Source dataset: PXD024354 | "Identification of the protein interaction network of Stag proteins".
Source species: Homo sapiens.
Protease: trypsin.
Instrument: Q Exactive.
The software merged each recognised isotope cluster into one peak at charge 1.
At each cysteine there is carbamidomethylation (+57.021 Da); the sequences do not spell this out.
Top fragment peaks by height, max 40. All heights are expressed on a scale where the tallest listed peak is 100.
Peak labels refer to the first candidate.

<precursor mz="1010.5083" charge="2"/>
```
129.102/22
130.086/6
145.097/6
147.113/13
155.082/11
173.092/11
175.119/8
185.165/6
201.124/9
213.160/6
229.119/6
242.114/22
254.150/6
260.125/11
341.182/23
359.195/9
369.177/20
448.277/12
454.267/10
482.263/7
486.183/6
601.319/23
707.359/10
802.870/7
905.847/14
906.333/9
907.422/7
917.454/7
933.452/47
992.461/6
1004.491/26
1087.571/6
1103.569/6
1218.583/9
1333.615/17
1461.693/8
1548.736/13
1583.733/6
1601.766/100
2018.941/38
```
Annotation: y1-18 129.102; y1-17 130.086; a2 145.097; y1 147.113; b2-18 155.082; b2 173.092; int. VL-28 185.165; int. LS 201.124; int. VL 213.160; b3-18 242.114; b3 260.125; b4-18 341.182; b4 359.195; y4 448.277; b5-18 454.267; int. PESGD 486.183; y7 707.359; b9 917.454; y9 933.452; y10 1004.491; b11 1087.571; y11 1103.569; y12 1218.583; y13 1333.615; y14 1461.693; y15 1548.736
Plausible peptides: {"TASVLSKDDVAPESGDTTVK": "99%"}
Mods: none
Elemental formula: C84H142N22O35
Theoretical neutral mass: 2019.0008 Da
Precursor mass error: +0.6 ppm
Share of listed intensity explained: 56%
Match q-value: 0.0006
Taxon: Homo sapiens
Observed mass: 2019.002 Da
Residues the ladder does not order: T1-A2, P12-E13, S14-D16, T17-V19